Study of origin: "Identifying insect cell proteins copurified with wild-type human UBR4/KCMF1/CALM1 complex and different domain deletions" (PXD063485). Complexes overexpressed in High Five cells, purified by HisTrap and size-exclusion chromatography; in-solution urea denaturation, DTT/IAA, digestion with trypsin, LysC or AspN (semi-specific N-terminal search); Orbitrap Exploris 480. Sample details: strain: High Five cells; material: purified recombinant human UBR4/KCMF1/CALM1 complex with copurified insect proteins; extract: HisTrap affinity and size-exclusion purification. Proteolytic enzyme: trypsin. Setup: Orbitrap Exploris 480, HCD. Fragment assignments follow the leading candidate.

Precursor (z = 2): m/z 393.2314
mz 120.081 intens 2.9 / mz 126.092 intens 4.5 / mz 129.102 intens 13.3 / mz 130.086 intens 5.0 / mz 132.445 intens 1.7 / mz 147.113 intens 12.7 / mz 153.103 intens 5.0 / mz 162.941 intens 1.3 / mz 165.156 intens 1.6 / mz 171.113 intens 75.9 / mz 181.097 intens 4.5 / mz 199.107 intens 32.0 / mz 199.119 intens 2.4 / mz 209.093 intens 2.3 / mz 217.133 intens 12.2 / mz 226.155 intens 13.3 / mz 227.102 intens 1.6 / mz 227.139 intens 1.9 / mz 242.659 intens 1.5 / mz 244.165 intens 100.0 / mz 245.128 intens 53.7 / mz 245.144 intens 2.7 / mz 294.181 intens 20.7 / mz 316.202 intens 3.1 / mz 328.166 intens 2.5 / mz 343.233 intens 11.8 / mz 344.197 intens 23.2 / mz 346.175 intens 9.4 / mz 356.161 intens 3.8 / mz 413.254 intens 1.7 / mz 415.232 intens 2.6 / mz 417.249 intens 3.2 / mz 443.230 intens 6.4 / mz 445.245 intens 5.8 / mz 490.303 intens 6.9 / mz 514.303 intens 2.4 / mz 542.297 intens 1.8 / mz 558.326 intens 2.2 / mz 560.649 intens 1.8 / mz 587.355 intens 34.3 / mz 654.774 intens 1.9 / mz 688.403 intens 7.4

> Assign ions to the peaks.
y1 +K 147.11 | y2 +P 244.17 | y3 +V 343.23 | y4 +F 490.30 | y5 +P 587.36 | y5++ 294.18 | y6 +T 688.40 | b2 +PT 199.11 | b4 +PF 443.23 | b5 +V 542.30 | y1-H2O 129.10 | y1-NH3 130.09 | y2-H2O 226.16 | y2-NH3 227.14 | b2-H2O 181.10 | a2 171.11 | a4 415.23 | a5 514.30 | internal-PF-CO 217.13 | internal-PF 245.13 | internal-TPF-H2O 328.17 | internal-PFV 344.20 | internal-TPF 346.18 | internal-TPFV 445.25 | F immonium 120.08

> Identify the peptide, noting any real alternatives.
PTPFVPK
Reliability: high, 99%
Other possibilities: none found

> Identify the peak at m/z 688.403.
Peak at m/z 688.403, assigned y6: the last 6 residues (TPFVPK), charge 1+.

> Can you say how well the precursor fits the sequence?
The deviation from the calculated m/z of 393.2314 is -0.1 ppm.

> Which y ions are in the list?
y1, y2, y3, y4, y5 and y6.

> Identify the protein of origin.
Eukaryotic translation initiation factor 4 gamma 3 isoform X1 (LOC113495640, A0A7E5VPR5), residues 844 to 850.